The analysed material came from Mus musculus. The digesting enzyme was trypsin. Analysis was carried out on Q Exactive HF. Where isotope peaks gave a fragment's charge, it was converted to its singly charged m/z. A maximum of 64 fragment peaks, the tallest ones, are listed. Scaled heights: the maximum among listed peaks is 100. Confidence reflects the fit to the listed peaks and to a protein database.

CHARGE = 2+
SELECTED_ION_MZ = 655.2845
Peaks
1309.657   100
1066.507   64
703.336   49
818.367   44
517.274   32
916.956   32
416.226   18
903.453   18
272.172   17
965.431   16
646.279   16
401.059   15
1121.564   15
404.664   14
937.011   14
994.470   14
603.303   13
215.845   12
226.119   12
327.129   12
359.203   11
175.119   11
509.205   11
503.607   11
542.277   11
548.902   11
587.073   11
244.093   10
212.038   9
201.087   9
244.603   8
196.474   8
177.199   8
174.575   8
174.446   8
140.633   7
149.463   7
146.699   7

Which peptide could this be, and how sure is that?
QDTFDADTPGSR
Estimated probability: 99%

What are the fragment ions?
y1 = 175.12; b2 = 244.09; b3-H2O = 327.13; y4 = 416.23; y5 = 517.27; precursor-H2O++ = 646.28; y7 = 703.34; y8 = 818.37; y9 = 965.43

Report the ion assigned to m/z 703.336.
The peak at m/z 703.336 belongs to y7, i.e. the last 7 residues (ADTPGSR), charge 1+.

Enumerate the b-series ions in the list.
b2.